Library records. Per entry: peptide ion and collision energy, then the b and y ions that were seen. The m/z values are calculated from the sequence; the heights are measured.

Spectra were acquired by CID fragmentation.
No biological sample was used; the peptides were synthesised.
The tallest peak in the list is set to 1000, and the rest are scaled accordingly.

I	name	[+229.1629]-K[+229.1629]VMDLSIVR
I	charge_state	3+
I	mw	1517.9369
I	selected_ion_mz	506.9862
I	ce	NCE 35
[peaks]
MZ 175.119 INT 100 [y1]
MZ 294.197 INT 90 [y5²⁺]
MZ 343.752 INT 90 [b2²⁺]
MZ 387.271 INT 50 [y3]
MZ 409.272 INT 50 [b3²⁺]
MZ 417.231 INT 20 [y7²⁺]
MZ 466.786 INT 1000 [b4²⁺]
MZ 474.303 INT 70 [y4]
MZ 523.328 INT 90 [b5²⁺]
MZ 566.844 INT 330 [b6²⁺]
MZ 587.388 INT 410 [y5]
MZ 623.386 INT 420 [b7²⁺]
MZ 672.920 INT 220 [b8²⁺]
MZ 686.497 INT 40 [b2]
MZ 702.414 INT 70 [y6]
MZ 833.455 INT 50 [y7]
MZ 932.564 INT 40 [b4]
MZ 1132.680 INT 10 [b6]
//

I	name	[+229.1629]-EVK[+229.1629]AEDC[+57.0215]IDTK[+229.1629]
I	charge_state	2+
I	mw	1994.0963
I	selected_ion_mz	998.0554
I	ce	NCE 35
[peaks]
MZ 359.213 INT 70 [b1]
MZ 376.276 INT 100 [y1]
MZ 433.236 INT 30 [y5²⁺]
MZ 458.281 INT 40 [b2]
MZ 477.323 INT 950 [y2]
MZ 565.827 INT 80 [b6²⁺]
MZ 592.350 INT 100 [y3]
MZ 645.842 INT 30 [b7²⁺]
MZ 702.384 INT 20 [b8²⁺]
MZ 705.434 INT 40 [y4]
MZ 759.897 INT 290 [b9²⁺]
MZ 769.418 INT 100 [y9²⁺]
MZ 810.421 INT 40 [b10²⁺]
MZ 815.539 INT 310 [b3]
MZ 818.953 INT 420 [y10²⁺]
MZ 865.465 INT 730 [y5]
MZ 886.576 INT 130 [b4]
MZ 980.492 INT 520 [y6]
MZ 1015.619 INT 150 [b5]
MZ 1109.535 INT 80 [y7]
MZ 1130.646 INT 1000 [b6]
MZ 1180.572 INT 220 [y8]
MZ 1290.676 INT 60 [b7]
MZ 1403.760 INT 70 [b8]
MZ 1518.787 INT 900 [b9]
MZ 1537.830 INT 90 [y9]
MZ 1619.835 INT 40 [b10]
MZ 1636.898 INT 40 [y10]
//

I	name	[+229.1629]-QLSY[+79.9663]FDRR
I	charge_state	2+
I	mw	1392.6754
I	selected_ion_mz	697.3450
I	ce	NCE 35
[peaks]
MZ 331.220 INT 330 [y2]
MZ 358.229 INT 80 [b1]
MZ 418.676 INT 10 [y5²⁺]
MZ 446.247 INT 10 [y3]
MZ 471.313 INT 60 [b2]
MZ 558.345 INT 30 [b3]
MZ 593.315 INT 10 [y4]
MZ 610.289 INT 80 [b7²⁺]
MZ 801.375 INT 20 [b4]
MZ 836.345 INT 20 [y5]
MZ 923.377 INT 50 [y6]
MZ 948.443 INT 10 [b5]
MZ 1036.461 INT 100 [y7]
MZ 1063.470 INT 1000 [b6]
MZ 1219.571 INT 130 [b7]
//

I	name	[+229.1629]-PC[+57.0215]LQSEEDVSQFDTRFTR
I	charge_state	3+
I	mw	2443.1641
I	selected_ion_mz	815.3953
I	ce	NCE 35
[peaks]
MZ 276.167 INT 20 [y2]
MZ 340.696 INT 620 [y5²⁺]
MZ 398.209 INT 20 [y6²⁺]
MZ 423.235 INT 90 [y3]
MZ 471.743 INT 70 [y7²⁺]
MZ 487.254 INT 100 [b2]
MZ 535.773 INT 30 [y8²⁺]
MZ 579.336 INT 80 [y4]
MZ 600.338 INT 140 [b3]
MZ 628.823 INT 1000 [y10²⁺]
MZ 680.384 INT 170 [y5]
MZ 686.336 INT 230 [y11²⁺]
MZ 728.396 INT 360 [b4]
MZ 750.857 INT 270 [y12²⁺]
MZ 795.411 INT 140 [y6]
MZ 858.895 INT 80 [y14²⁺]
MZ 922.924 INT 40 [y15²⁺]
MZ 942.479 INT 50 [y7]
MZ 944.471 INT 180 [b6]
MZ 979.466 INT 80 [y16²⁺]
MZ 1011.475 INT 120 [b15²⁺]
MZ 1059.481 INT 70 [y17²⁺]
MZ 1070.538 INT 40 [y8]
MZ 1073.513 INT 140 [b7]
MZ 1085.010 INT 20 [b16²⁺]
MZ 1135.533 INT 360 [b17²⁺]
MZ 1157.570 INT 40 [y9]
MZ 1188.540 INT 640 [b8]
MZ 1256.638 INT 60 [y10]
MZ 1287.609 INT 90 [b9]
MZ 1371.665 INT 10 [y11]
MZ 1374.641 INT 30 [b10]
MZ 1502.699 INT 10 [b11]
MZ 1764.795 INT 170 [b13]
//

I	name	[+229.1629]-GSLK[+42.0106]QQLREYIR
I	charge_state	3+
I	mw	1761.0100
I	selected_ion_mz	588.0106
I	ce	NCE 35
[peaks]
MZ 175.119 INT 60 [y1]
MZ 287.192 INT 10 [b1]
MZ 288.203 INT 20 [y2]
MZ 329.210 INT 100 [b4²⁺]
MZ 368.709 INT 10 [y5²⁺]
MZ 374.224 INT 50 [b2]
MZ 393.240 INT 30 [b5²⁺]
MZ 425.251 INT 20 [y6²⁺]
MZ 451.266 INT 160 [y3]
MZ 457.269 INT 40 [b6²⁺]
MZ 487.308 INT 140 [b3]
MZ 489.280 INT 20 [y7²⁺]
MZ 513.811 INT 30 [b7²⁺]
MZ 553.309 INT 30 [y8²⁺]
MZ 580.309 INT 80 [y4]
MZ 591.861 INT 50 [b8²⁺]
MZ 638.362 INT 30 [y9²⁺]
MZ 656.383 INT 520 [b9²⁺]
MZ 657.413 INT 250 [b4]
MZ 694.904 INT 30 [y10²⁺]
MZ 738.420 INT 1000 [y11²⁺]
MZ 785.472 INT 100 [b5]
MZ 794.456 INT 410 [b11²⁺]
MZ 913.530 INT 50 [b6]
MZ 1026.615 INT 20 [b7]
//

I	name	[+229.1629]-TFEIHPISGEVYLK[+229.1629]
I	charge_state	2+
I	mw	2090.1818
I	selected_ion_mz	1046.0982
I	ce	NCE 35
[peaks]
MZ 331.218 INT 20 [b1]
MZ 376.276 INT 90 [y1]
MZ 478.286 INT 50 [b2]
MZ 489.360 INT 60 [y2]
MZ 606.335 INT 30 [b9²⁺]
MZ 607.329 INT 500 [b3]
MZ 652.423 INT 120 [y3]
MZ 670.856 INT 30 [b10²⁺]
MZ 686.395 INT 10 [y10²⁺]
MZ 720.413 INT 480 [b4]
MZ 751.492 INT 90 [y4]
MZ 801.922 INT 20 [b12²⁺]
MZ 857.472 INT 620 [b5]
MZ 858.464 INT 160 [b13²⁺]
MZ 880.534 INT 30 [y5]
MZ 937.556 INT 100 [y6]
MZ 954.525 INT 30 [b6]
MZ 1024.588 INT 200 [y7]
MZ 1067.609 INT 40 [b7]
MZ 1137.672 INT 80 [y8]
MZ 1154.641 INT 20 [b8]
MZ 1234.724 INT 1000 [y9]
MZ 1340.705 INT 50 [b10]
MZ 1371.783 INT 260 [y10]
MZ 1439.773 INT 60 [b11]
MZ 1484.867 INT 90 [y11]
MZ 1602.837 INT 40 [b12]
MZ 1613.910 INT 20 [y12]
MZ 1715.921 INT 50 [b13]
MZ 1760.978 INT 20 [y13]
//

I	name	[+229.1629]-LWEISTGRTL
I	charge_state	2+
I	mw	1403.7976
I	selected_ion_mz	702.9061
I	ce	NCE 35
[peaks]
MZ 343.254 INT 577 [b1]
MZ 446.272 INT 77 [y4]
MZ 529.334 INT 231 [b2]
MZ 531.783 INT 38 [y9²⁺]
MZ 547.320 INT 115 [y5]
MZ 586.835 INT 1000 [b8²⁺]
MZ 634.352 INT 308 [y6]
MZ 637.359 INT 923 [b9²⁺]
MZ 658.376 INT 808 [b3]
MZ 747.436 INT 539 [y7]
MZ 771.460 INT 385 [b4]
MZ 858.492 INT 231 [b5]
MZ 876.479 INT 308 [y8]
MZ 959.540 INT 77 [b6]
MZ 1016.561 INT 77 [b7]
MZ 1062.558 INT 769 [y9]
//

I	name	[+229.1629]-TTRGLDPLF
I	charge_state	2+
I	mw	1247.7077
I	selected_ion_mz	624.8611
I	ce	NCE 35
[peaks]
MZ 376.223 INT 30 [y3]
MZ 437.253 INT 1000 [b6²⁺]
MZ 542.322 INT 60 [b8²⁺]
MZ 873.499 INT 80 [b6]
//

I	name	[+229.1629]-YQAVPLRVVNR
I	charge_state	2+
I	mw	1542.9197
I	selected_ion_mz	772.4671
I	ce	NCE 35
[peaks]
MZ 388.230 INT 48 [y3]
MZ 393.234 INT 286 [b1]
MZ 487.299 INT 143 [y4]
MZ 521.292 INT 381 [b2]
MZ 529.321 INT 95 [b7²⁺]
MZ 576.354 INT 143 [y10²⁺]
MZ 578.856 INT 48 [b8²⁺]
MZ 592.329 INT 524 [b3]
MZ 628.390 INT 286 [b9²⁺]
MZ 643.400 INT 48 [y5]
MZ 685.411 INT 428 [b10²⁺]
MZ 691.398 INT 1000 [b4]
MZ 756.484 INT 95 [y6]
MZ 853.537 INT 333 [y7]
MZ 901.534 INT 95 [b6]
MZ 952.605 INT 95 [y8]
MZ 1023.642 INT 95 [y9]
MZ 1057.636 INT 143 [b7]
MZ 1151.701 INT 95 [y10]
MZ 1255.772 INT 143 [b9]
MZ 1369.815 INT 714 [b10]
//

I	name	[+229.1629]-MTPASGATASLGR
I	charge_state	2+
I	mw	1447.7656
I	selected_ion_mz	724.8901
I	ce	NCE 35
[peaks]
MZ 232.140 INT 20 [y2]
MZ 345.224 INT 20 [y3]
MZ 361.211 INT 290 [b1]
MZ 432.257 INT 10 [y4]
MZ 462.258 INT 370 [b2]
MZ 494.265 INT 20 [y11²⁺]
MZ 503.294 INT 30 [y5]
MZ 559.311 INT 20 [b3]
MZ 604.341 INT 40 [y6]
MZ 630.348 INT 80 [b4]
MZ 675.378 INT 50 [y7]
MZ 717.380 INT 70 [b5]
MZ 732.400 INT 50 [y8]
MZ 774.402 INT 50 [b6]
MZ 819.432 INT 90 [y9]
MZ 845.439 INT 100 [b7]
MZ 890.469 INT 40 [y10]
MZ 946.487 INT 70 [b8]
MZ 987.522 INT 1000 [y11]
MZ 1017.524 INT 70 [b9]
MZ 1088.569 INT 360 [y12]
MZ 1104.556 INT 50 [b10]
MZ 1217.640 INT 20 [b11]
MZ 1274.661 INT 90 [b12]
//

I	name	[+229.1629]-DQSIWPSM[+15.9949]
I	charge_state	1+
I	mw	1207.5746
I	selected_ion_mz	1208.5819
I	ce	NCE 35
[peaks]
MZ 345.197 INT 10 [b1]
MZ 473.256 INT 40 [b2]
MZ 536.217 INT 20 [y4]
MZ 560.288 INT 130 [b3]
MZ 673.372 INT 400 [b4]
MZ 859.451 INT 1000 [b5]
MZ 864.392 INT 10 [y7]
MZ 956.504 INT 30 [b6]
MZ 1043.536 INT 90 [b7]
//

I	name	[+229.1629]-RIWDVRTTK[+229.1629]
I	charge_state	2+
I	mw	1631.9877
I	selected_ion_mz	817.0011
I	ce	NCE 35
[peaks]
MZ 376.276 INT 40 [y1]
MZ 386.271 INT 30 [b1]
MZ 477.323 INT 30 [y2]
MZ 499.355 INT 10 [b2]
MZ 578.371 INT 40 [y3]
MZ 578.843 INT 10 [b7²⁺]
MZ 629.367 INT 20 [b8²⁺]
MZ 685.435 INT 30 [b3]
MZ 734.472 INT 20 [y4]
MZ 800.462 INT 1000 [b4]
MZ 833.541 INT 910 [y5]
MZ 899.530 INT 10 [b5]
MZ 948.568 INT 20 [y6]
MZ 1055.631 INT 20 [b6]
MZ 1134.647 INT 20 [y7]
MZ 1247.731 INT 40 [y8]
//

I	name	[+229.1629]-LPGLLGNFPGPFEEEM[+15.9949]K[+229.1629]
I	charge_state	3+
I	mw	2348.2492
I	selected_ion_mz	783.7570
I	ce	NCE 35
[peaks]
MZ 343.254 INT 40 [b1]
MZ 376.276 INT 30 [y1]
MZ 523.311 INT 40 [y2]
MZ 577.784 INT 60 [y7²⁺]
MZ 610.413 INT 70 [b4]
MZ 652.354 INT 40 [y3]
MZ 654.821 INT 1000 [y9²⁺]
MZ 723.497 INT 70 [b5]
MZ 728.355 INT 110 [y10²⁺]
MZ 813.887 INT 50 [y12²⁺]
MZ 894.561 INT 130 [b7]
MZ 910.439 INT 40 [y5]
MZ 1004.008 INT 20 [y16²⁺]
MZ 1041.629 INT 430 [b8]
MZ 1154.560 INT 30 [y7]
MZ 1195.704 INT 30 [b10]
MZ 1211.582 INT 20 [y8]
MZ 1308.634 INT 170 [y9]
//